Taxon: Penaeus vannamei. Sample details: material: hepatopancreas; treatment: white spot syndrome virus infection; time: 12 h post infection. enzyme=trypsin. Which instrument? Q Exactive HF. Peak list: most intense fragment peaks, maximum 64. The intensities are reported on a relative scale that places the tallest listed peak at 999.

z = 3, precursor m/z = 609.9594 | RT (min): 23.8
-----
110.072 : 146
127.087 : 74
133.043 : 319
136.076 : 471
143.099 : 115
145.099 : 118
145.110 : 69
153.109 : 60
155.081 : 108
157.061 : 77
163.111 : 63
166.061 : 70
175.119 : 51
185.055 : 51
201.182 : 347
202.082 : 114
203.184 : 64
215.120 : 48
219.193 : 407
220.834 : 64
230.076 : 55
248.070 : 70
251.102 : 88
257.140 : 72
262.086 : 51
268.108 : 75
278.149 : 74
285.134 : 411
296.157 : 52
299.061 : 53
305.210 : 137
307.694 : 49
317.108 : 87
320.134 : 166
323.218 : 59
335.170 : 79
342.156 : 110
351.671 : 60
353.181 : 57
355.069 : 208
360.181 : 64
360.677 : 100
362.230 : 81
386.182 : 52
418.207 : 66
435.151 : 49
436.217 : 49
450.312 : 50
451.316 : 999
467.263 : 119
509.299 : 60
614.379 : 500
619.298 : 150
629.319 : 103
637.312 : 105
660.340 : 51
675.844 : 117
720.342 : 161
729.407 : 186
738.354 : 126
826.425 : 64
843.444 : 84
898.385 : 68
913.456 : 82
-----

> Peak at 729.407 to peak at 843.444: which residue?
With a residue mass of 114.043, asparagine (N) matches the gap of 114.037.

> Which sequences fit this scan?
FHGPPTTC[Carbamidomethyl]SNDYK[iTRAQ8plex] 99%

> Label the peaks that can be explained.
y1 (451.316) | y2 (614.379) | y2^2 (307.694) | y3 (729.407) | y4 (843.444) | b2 (285.134) | b3 (342.156) | b6 (637.312) | b7 (738.354) | b8 (898.385) | y4-NH3 (826.425) | y5-NH3 (913.456) | b6-H2O (619.298) | b7-H2O (720.342) | b7-H2O^2 (360.677) | a2 (257.140) | GP-CO internal (127.087) | GP internal (155.081) | SN internal (202.082) | ND internal (230.076) | C[Carbamidomethyl]S internal (248.070) | TC[Carbamidomethyl] internal (262.086) | SND internal (317.108) | GPPT internal (353.181) | H immonium (110.072) | C(cam) immonium (133.043) | Y immonium (136.076) | cleaved tag (305.210)